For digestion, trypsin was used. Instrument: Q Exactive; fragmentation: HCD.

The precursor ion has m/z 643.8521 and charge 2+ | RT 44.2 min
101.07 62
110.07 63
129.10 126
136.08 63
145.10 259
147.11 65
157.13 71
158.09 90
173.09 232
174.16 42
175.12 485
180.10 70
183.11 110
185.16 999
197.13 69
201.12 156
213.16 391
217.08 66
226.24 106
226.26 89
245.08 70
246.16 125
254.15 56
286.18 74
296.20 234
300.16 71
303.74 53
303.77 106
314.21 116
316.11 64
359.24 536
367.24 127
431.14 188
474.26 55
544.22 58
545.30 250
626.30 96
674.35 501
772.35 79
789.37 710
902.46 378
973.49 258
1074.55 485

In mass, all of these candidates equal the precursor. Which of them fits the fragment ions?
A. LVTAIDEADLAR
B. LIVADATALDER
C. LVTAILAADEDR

A.

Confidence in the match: secure
Marked peaks: 175.12 y1 | 246.16 y2 | 359.24 y3 | 474.26 y4 | 545.30 y5 | 674.35 y6 | 789.37 y7 | 902.46 y8 | 973.49 y9 | 1074.55 y10 | 213.16 b2 | 314.21 b3 | 158.09 y1-NH3 | 772.35 y7-NH3 | 296.20 b3-H2O | 367.24 b4-H2O | 185.16 a2 | 145.10 TA-CO internal | 173.09 TA internal | 183.11 VT-H2O internal | 201.12 VT internal | 217.08 DE-CO internal | 245.08 DE internal | 286.18 TAI internal | 300.16 AID internal | 316.11 DEA internal | 431.14 DEAD internal